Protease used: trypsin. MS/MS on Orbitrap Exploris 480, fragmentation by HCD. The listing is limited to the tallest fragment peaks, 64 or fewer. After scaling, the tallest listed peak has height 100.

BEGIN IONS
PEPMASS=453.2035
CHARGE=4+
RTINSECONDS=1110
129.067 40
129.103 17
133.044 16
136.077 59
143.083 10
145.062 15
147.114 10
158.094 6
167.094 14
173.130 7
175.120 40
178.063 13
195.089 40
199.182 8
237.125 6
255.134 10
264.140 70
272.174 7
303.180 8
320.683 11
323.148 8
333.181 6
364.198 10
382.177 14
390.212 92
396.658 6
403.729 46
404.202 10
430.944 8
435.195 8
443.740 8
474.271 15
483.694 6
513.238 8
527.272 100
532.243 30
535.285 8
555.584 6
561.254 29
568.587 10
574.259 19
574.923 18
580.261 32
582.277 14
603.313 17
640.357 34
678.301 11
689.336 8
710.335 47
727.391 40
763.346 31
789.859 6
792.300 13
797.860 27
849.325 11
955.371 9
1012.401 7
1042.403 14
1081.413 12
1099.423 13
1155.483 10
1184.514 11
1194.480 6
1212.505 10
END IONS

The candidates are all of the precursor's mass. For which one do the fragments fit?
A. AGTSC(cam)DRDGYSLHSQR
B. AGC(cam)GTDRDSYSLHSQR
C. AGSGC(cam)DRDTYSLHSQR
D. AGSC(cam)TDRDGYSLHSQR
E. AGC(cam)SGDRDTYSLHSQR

(C)

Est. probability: 0.99
Interpreted peaks:
mz,ion
175.120,y1
303.180,y2
390.212,y3
527.272,y4
264.140,y4(2+)
640.357,y5
320.683,y5(2+)
727.391,y6
364.198,y6(2+)
689.336,y11(2+)
513.238,y12(3+)
797.860,y13(2+)
532.243,y13(3+)
561.254,y14(3+)
580.261,y15(3+)
129.067,b2
158.094,y1-NH3
255.134,y4-H2O(2+)
145.062,internal GS
133.044,imm C(cam)
136.077,imm Y